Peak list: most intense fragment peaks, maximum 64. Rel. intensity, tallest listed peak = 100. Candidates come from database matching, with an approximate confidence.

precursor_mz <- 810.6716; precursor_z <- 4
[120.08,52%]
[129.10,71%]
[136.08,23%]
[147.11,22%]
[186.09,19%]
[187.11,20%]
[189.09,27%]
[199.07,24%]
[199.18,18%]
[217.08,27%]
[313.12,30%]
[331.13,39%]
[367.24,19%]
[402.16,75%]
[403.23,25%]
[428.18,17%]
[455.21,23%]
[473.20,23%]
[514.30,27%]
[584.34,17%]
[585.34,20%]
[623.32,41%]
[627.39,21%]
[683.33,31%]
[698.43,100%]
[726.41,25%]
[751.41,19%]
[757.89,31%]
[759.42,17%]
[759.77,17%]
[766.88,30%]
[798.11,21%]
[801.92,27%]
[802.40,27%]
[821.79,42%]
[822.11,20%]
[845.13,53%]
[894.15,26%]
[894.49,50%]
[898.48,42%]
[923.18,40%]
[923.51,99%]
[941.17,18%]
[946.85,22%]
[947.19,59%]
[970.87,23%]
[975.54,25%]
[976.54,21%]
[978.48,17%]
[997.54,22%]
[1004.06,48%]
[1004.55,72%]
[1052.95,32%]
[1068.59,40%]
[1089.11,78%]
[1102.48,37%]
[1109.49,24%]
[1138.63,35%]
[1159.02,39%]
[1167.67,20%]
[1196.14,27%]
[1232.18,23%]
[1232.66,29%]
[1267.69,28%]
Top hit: DTNAASFAADVGIGPTKIDEVVAVFKSYPTR
Match confidence: 99%
Modifications: none | Chemical formula: C145H227N37O47 | Precursor error: +1.9 ppm | Intensity explained: 57% | Bonds covered: 18 of 30 | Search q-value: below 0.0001 | From protein: Adenylosuccinate synthetase (purA, Q6LXC0) | Residues: 197-227 | Species: Methanococcus maripaludis | Observed mass: 3238.657 Da | Order not fixed by the main ion series: D1-T2, G12-I13, P15-V21, S27-Y28, P29-R31
Assignments:
120.08 → imm(F)
136.08 → imm(Y)
186.09 → NA internal
187.11 → y3++
189.09 → a2
199.07 → b2-H2O
217.08 → b2
313.12 → b3-H2O
331.13 → b3
402.16 → b4
473.20 → b5
584.34 → y10++
623.32 → y5
726.41 → y20+++
751.41 → y6
759.42 → y21+++
845.13 → y24+++
894.15 → y25+++
894.49 → y25+++ iso1
898.48 → y7
923.18 → y26+++
923.51 → y26+++ iso1
946.85 → y27+++
947.19 → y27+++ iso1
975.54 → y17++
978.48 → b20-H2O++
997.54 → y8
1004.06 → y18++
1068.59 → y9
1089.11 → y20++
1102.48 → b12-H2O
1138.63 → y21++
1167.67 → y10
1196.14 → y22++

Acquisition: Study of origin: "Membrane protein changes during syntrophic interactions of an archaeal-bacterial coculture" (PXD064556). The study's record names Nitratidesulfovibrio vulgaris str. Hildenborough and Methanococcus maripaludis S2. Experimental condition: treatment: monoculture; material: whole cells; medium: CCMA medium, anaerobic, 37 °C; time: stationary phase. The digest was prepared with trypsin. MS2 spectra: HCD, acquired on Orbitrap Exploris 480.